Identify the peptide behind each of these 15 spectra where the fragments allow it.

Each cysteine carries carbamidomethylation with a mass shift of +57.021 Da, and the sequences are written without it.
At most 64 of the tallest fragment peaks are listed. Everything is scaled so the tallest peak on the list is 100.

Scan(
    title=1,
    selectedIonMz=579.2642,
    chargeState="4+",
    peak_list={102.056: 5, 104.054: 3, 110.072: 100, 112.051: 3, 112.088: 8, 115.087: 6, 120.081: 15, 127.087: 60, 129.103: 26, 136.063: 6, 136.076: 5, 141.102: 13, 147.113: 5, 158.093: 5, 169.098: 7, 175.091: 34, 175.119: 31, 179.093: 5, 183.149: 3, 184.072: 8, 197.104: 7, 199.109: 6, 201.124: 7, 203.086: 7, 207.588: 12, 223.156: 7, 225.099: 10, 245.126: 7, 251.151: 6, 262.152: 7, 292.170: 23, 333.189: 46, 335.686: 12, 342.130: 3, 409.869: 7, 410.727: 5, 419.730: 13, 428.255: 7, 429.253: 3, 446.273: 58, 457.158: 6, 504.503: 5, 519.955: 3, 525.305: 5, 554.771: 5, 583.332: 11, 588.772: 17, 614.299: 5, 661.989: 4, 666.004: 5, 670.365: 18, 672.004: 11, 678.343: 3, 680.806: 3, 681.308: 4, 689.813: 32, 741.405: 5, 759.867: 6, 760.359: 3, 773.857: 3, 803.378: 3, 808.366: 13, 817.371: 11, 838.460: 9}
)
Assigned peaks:
Imm-H 110.072
y(4) 446.273
y(3) 333.189
a(2) 175.091
b(13)-H3PO4++ 689.813
y(1) 175.119
y(5)++ 292.170
y(6) 670.365
internal PA-CO 141.102
y(8)++ 419.730
y(6)++ 335.686
b(16)-H3PO4++ 817.371
y(5) 583.332
internal SH 225.099
y(8) 838.460
Imm-R-NH3 112.088
internal SH-CO 197.104
internal PA 169.098
y(2)-NH3 245.126
y(2) 262.152
internal HL-CO 223.156
b(2) 203.086
internal PEDD 457.158
internal HL 251.151
p-H3PO4++++ 554.771
y(1)-NH3 158.093
y(7) 741.405
y(8)-H2O++ 410.727
Imm-E 102.056
Imm-M 104.054
b(15)-H3PO4++ 773.857
internal PED 342.130
Assignment: AMPEDDRRPPGSS[Phospho]PASHLASR, 0.70; alternatively AMPEDDRRPPGS[Phospho]SPASHLASR, 0.20
The site of the modification is ambiguous.

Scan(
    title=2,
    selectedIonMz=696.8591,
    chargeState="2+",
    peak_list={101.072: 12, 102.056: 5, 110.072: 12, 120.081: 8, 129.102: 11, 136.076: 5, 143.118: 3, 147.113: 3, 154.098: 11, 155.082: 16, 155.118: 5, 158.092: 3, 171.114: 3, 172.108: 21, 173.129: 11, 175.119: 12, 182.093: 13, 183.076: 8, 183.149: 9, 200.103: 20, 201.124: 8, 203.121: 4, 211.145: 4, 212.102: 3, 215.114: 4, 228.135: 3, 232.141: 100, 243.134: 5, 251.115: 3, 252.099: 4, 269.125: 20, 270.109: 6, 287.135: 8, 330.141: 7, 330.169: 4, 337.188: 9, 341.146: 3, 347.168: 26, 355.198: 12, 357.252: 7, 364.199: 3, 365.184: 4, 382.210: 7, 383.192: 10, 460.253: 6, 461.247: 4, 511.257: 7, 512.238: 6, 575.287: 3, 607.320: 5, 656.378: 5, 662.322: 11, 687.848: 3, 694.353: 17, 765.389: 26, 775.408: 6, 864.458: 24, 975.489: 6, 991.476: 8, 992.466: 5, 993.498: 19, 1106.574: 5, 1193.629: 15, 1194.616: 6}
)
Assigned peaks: none
Assignment: no confident match

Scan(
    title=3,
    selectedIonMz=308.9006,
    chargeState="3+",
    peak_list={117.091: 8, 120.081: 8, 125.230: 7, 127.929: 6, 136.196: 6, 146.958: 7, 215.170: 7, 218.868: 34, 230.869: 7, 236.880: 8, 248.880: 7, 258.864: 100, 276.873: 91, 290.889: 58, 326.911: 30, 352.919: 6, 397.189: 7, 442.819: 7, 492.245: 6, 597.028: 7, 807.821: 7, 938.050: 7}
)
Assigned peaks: none
Assignment: unidentified

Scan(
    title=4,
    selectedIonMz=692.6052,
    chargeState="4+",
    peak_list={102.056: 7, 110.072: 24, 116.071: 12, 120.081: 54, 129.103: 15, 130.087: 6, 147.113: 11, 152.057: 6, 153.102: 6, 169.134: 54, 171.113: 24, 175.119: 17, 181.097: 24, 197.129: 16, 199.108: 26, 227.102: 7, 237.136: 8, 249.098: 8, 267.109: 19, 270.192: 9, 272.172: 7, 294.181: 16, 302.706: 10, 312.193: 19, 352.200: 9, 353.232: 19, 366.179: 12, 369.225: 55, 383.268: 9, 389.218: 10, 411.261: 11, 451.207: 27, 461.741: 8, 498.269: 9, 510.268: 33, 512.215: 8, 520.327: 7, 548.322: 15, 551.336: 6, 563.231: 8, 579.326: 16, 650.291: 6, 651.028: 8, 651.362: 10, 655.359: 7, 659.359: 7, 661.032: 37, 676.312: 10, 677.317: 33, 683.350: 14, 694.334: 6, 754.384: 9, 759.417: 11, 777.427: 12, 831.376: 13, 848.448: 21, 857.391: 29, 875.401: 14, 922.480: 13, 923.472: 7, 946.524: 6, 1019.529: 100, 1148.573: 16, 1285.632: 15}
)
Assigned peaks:
y(10) 1019.529
y(3) 369.225
internal PV-CO 169.134
y(10)++ 510.268
b(7)-H2O 857.391
b(3) 451.207
internal PT 199.108
Imm-H 110.072
internal PT-H2O 181.097
internal PT-CO 171.113
y(16)++ 848.448
b(3)-H3PO4 353.232
internal HE 267.109
internal PTL 312.193
y(1) 175.119
y(11) 1148.573
internal PV 197.129
internal PVP 294.181
b(5)-H3PO4 579.326
internal PTLVH 548.322
y(12) 1285.632
y(6) 683.350
b(7) 875.401
y(9) 922.480
b(7)-H3PO4 777.427
internal VHE 366.179
internal VPTL 411.261
b(7)-H3PO4++ 389.218
y(4) 498.269
y(7) 754.384
y(3)-NH3 352.200
b(2) 270.192
internal HE-H2O 249.098
internal VH 237.136
y(9)++ 461.741
y(2) 272.172
internal PE 227.102
Imm-E 102.056
Assignment: IRT[Phospho]PEPTPVPTLVHEPPAAGQEPPR as its M+1 isotope, 0.90
Residues whose order the peaks leave open: I1-R2, P4-T7, P8-V9, P10-V13, P17-A18, G20-Q21

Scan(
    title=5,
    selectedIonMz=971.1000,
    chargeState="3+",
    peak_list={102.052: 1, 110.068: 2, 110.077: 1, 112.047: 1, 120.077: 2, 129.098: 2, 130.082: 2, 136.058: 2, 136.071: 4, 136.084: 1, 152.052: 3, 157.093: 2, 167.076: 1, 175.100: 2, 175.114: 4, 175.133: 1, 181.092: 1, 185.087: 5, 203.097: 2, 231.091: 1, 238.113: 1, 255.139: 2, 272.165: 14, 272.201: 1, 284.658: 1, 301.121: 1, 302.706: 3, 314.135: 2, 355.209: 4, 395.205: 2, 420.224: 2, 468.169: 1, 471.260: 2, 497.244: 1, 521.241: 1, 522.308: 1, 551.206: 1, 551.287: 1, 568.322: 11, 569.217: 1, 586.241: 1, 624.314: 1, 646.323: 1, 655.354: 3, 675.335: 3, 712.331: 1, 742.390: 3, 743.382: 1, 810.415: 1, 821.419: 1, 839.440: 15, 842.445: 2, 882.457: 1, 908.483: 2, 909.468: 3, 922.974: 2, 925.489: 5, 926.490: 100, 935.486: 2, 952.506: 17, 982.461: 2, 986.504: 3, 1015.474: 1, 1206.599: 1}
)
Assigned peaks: none
Assignment: unidentified

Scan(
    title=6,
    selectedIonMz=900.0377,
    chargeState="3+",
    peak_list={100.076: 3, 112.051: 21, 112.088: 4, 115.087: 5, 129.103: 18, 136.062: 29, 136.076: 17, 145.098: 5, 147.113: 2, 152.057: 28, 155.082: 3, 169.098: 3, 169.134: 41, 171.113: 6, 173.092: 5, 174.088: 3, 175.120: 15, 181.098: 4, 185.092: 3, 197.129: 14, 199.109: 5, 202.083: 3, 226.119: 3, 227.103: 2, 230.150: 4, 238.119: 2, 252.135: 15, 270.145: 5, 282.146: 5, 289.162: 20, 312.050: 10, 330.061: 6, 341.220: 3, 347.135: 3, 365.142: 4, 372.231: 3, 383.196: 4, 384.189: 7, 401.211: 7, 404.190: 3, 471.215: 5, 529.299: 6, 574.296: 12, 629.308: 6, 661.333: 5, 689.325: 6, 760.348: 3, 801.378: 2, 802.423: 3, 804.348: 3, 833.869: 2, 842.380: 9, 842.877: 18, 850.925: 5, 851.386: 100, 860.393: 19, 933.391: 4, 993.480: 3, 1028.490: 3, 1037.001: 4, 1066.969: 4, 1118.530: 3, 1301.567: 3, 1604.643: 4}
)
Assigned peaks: none
Assignment: none found

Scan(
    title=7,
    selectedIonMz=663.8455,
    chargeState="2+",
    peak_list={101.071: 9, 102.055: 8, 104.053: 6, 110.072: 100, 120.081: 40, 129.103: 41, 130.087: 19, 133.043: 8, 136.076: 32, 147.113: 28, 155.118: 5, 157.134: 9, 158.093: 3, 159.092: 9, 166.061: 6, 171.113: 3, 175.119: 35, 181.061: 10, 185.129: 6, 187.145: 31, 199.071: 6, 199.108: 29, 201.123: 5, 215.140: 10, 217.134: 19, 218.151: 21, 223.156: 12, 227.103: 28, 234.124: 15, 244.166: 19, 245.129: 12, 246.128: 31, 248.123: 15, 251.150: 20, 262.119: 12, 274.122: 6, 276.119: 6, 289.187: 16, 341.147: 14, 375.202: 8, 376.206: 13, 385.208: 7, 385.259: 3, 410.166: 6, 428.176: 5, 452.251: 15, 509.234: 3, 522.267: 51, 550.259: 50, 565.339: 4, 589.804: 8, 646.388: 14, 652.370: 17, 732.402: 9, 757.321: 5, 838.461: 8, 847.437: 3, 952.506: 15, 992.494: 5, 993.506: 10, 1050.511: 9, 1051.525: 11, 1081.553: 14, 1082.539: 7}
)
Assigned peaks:
y(1)-H2O 129.103
Imm-F 120.081
Imm-Y 136.076
y(1) 147.113
y(2) 218.151
a(2) 217.134
y(1)-NH3 130.087
y(6) 652.370
y(3) 289.187
y(9) 952.506
y(4) 452.251
internal PEN 341.147
y(10) 1081.553
b(2) 245.129
y(11)++ 589.804
y(8) 838.461
Imm-E 102.055
internal PENS 428.176
y(2)-NH3 201.123
y(5) 565.339
Assignment: FPENSVSLYAAK as its M+1 isotope, 0.90
Residues whose order the peaks leave open: S5-V6

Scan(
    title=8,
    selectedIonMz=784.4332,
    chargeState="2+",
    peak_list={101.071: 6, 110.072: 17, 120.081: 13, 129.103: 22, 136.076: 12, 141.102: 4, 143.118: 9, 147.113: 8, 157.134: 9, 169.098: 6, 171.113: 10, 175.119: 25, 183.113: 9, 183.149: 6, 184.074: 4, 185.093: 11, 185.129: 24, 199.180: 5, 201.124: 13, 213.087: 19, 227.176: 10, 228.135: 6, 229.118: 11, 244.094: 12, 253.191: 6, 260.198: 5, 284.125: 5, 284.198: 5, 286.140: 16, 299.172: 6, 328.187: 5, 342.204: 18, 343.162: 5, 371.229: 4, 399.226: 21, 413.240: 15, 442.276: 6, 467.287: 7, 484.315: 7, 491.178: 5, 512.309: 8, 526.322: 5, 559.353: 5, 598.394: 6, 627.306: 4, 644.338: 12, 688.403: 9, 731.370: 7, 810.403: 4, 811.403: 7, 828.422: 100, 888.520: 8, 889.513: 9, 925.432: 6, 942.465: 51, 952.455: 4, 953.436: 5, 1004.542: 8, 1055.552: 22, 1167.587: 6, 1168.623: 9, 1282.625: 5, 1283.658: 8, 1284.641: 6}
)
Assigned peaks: none
Assignment: no reliable match

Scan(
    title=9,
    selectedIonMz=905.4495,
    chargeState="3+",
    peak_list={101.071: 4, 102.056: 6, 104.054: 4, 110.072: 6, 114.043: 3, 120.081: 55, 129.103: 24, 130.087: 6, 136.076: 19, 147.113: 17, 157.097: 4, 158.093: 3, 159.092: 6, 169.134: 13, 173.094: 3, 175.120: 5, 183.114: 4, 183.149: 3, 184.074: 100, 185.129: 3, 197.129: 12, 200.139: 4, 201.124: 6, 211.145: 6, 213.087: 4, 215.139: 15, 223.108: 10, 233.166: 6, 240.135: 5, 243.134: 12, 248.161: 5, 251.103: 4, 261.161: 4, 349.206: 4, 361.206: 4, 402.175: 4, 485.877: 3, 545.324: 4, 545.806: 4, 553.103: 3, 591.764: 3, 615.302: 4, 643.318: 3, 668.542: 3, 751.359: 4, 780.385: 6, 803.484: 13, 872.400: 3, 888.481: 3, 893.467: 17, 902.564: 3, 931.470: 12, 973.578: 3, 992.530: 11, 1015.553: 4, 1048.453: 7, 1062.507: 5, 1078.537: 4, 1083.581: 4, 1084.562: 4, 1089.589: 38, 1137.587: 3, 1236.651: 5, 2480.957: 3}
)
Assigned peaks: none
Assignment: no peptide assigned

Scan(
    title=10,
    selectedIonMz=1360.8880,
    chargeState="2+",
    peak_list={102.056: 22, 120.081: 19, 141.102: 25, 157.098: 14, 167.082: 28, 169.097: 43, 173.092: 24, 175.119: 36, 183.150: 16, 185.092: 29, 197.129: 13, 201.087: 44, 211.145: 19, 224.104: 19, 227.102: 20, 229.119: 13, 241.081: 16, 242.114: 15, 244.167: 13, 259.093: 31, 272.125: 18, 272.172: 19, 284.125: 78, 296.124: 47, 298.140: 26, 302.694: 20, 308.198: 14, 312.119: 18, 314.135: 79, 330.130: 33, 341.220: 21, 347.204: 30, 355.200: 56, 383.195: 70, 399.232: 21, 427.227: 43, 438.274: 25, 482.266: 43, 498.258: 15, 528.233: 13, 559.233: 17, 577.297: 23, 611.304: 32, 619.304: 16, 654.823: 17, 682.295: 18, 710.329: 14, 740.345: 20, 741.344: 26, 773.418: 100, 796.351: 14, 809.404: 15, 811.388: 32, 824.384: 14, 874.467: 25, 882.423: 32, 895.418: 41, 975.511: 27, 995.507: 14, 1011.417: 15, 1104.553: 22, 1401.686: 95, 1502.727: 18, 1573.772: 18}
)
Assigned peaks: none
Assignment: unknown

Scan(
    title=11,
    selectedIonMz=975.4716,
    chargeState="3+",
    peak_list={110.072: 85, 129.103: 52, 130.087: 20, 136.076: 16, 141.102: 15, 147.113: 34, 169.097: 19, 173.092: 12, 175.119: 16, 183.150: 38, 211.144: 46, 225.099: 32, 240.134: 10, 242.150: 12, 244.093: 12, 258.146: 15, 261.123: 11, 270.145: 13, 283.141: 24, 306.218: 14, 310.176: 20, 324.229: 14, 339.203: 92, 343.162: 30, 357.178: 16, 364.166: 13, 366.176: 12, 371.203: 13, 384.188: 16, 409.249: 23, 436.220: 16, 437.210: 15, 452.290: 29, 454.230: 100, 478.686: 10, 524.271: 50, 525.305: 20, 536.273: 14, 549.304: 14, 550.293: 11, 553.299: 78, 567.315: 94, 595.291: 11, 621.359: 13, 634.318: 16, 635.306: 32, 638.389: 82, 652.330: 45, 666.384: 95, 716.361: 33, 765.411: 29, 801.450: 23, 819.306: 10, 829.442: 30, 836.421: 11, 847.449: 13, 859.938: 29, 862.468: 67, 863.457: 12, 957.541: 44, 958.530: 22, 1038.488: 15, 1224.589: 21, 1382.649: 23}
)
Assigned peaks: none
Assignment: unknown

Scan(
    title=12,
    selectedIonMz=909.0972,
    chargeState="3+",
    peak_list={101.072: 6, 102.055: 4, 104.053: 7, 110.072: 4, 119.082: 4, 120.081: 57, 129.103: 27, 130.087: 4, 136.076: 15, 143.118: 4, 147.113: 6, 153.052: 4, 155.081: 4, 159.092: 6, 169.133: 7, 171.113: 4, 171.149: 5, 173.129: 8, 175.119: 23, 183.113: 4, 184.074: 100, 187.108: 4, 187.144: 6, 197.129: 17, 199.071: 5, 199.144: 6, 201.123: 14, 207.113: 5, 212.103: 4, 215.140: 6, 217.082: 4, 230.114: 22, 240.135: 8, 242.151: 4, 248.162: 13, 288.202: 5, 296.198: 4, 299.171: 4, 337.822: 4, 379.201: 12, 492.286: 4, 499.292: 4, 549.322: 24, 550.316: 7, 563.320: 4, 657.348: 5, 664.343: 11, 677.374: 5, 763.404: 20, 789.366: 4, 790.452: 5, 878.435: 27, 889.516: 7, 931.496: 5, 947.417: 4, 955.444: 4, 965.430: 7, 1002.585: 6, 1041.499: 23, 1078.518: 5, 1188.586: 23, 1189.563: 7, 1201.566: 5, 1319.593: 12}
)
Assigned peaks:
Imm-F 120.081
y(7) 878.435
y(4) 549.322
y(1) 175.119
y(8) 1041.499
y(9) 1188.586
internal TQ 230.114
y(6) 763.404
Imm-Y 136.076
internal VT 201.123
y(10) 1319.593
y(5) 664.343
internal VT-CO 173.129
b(2)-H2O 240.135
b(9) 965.430
Imm-M 104.053
Imm-Q 101.072
b(10) 1078.518
y(2) 288.202
b(9)-H2O 947.417
internal VT-H2O 183.113
internal TQ-H2O 212.103
a(1) 102.055
Assignment: EKVDMGASFIVTQMFYDVDNFLR, 0.90
Mass error: -8.4 ppm; Residues whose order the peaks leave open: E1-F9, V11-Q13, N20-F21

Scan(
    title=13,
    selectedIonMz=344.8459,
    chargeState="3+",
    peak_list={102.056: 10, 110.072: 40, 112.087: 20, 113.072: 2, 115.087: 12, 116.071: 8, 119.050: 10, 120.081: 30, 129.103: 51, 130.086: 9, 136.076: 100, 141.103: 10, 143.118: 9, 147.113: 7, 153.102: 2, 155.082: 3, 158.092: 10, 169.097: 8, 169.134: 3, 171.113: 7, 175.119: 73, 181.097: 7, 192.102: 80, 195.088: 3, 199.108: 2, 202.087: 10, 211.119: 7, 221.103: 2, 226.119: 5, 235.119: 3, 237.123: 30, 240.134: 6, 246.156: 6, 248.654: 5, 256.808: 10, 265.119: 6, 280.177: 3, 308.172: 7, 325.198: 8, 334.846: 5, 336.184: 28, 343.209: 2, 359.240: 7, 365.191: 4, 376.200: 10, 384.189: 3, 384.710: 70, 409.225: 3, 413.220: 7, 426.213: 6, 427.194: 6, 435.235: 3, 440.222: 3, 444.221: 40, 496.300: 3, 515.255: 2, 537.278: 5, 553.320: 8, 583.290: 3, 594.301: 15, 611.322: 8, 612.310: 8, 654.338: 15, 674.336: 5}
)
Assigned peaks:
Imm-Y 136.076
y(1) 175.119
y(7)++ 384.710
y(4) 444.221
a(2) 237.123
y(6)++ 336.184
Imm-R-NH3 112.087
internal PARPGD 594.301
y(6)-NH3 654.338
y(7)-NH3++ 376.200
y(7)+++ 256.808
internal PA-CO 141.103
y(1)-NH3 158.092
internal PA 169.097
internal PAR 325.198
internal TP-CO 171.113
internal TP-H2O 181.097
y(4)-NH3 427.194
y(4)-H2O 426.213
b(2) 265.119
y(8)++ 435.235
internal PG 155.082
y(5)-NH3 583.290
internal TP 199.108
Assignment: YTPARPGDR, 0.95
Mass error: +1.0 ppm; Residues whose order the peaks leave open: A4-R5, P6-D8

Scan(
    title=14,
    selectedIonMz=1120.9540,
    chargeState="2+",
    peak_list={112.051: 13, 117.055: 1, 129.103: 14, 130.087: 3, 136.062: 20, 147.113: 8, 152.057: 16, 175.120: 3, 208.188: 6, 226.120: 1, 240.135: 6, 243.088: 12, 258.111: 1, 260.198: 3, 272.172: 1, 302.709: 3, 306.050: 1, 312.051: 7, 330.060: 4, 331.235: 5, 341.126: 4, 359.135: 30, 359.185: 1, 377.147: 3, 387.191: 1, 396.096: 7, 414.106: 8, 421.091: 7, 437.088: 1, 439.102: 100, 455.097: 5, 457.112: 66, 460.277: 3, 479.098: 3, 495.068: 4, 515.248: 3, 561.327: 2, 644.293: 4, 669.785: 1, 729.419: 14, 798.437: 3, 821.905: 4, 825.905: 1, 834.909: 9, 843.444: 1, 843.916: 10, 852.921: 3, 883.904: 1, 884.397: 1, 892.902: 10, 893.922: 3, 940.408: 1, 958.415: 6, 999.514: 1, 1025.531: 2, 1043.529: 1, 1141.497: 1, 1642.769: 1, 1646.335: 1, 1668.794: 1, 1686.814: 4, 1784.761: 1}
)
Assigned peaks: none
Assignment: unknown

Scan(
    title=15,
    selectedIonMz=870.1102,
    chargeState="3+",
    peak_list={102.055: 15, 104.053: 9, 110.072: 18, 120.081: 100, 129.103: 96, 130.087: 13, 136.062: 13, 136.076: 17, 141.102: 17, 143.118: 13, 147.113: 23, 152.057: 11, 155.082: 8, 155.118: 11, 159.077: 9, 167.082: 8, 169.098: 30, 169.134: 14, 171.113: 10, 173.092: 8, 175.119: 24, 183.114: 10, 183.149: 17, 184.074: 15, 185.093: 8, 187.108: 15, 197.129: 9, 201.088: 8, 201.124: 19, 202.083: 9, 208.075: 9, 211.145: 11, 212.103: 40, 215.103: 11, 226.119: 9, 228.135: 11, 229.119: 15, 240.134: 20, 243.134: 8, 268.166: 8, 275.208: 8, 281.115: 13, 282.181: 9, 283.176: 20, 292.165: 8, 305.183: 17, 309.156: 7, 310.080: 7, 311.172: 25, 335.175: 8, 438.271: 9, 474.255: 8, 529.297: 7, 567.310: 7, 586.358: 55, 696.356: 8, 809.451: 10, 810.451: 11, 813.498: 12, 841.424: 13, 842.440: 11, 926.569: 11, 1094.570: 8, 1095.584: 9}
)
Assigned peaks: none
Assignment: no confident match

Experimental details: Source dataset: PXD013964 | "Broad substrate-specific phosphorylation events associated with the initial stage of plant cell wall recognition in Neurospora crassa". Taxon: Neurospora crassa. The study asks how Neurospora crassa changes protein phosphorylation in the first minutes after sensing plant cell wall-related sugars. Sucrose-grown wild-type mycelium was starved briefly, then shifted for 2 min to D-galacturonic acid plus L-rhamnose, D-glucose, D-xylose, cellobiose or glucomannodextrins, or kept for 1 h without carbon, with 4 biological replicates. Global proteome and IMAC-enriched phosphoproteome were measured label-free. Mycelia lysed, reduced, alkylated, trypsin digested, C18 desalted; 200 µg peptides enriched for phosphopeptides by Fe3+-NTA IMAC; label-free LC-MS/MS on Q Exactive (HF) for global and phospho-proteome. Peptides were generated by digestion with trypsin.